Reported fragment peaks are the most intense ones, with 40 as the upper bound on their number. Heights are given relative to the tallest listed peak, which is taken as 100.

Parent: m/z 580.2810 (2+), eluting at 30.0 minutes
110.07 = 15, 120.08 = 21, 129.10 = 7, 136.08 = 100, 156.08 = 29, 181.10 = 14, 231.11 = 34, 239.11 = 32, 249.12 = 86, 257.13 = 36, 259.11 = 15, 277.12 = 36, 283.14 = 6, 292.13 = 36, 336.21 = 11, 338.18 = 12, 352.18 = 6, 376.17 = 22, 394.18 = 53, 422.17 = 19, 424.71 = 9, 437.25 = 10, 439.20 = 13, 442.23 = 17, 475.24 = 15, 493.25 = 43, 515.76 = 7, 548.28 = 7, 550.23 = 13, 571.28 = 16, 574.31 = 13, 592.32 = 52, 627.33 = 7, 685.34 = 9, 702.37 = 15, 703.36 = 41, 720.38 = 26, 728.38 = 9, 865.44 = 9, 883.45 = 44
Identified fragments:
156.08  y1
257.13  y2
394.18  y3
493.25  y4
592.32  y5
720.38  y6
883.45  y7
442.23  y7++
515.76  y8++
277.12  b2
239.11  y2-H2O
376.17  y3-H2O
475.24  y4-H2O
574.31  y5-H2O
702.37  y6-H2O
703.36  y6-NH3
352.18  y6-NH3++
865.44  y7-H2O
259.11  b2-H2O
422.17  b3-H2O
550.23  b4-H2O
249.12  a2
571.28  parent-H2O++
292.13  internal YQ
336.21  internal VVH
338.18  internal VHT
437.25  internal VVHT
439.20  internal FYQ
110.07  immonium H
120.08  immonium F
136.08  immonium Y
Best candidate: EFYQVVHTH - almost certain, 99%
Mods: none
Elemental formula: C54H74N14O15
Mass error: +1.4 ppm
Explained intensity: 89%
From protein: Inositol polyphosphate-5-phosphatase A (INPP5A, Q14642)
Position in protein: 36-44
Residues the ladder does not order: none

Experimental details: The sample was sourced from Homo sapiens. The spectra were recorded with HCD fragmentation.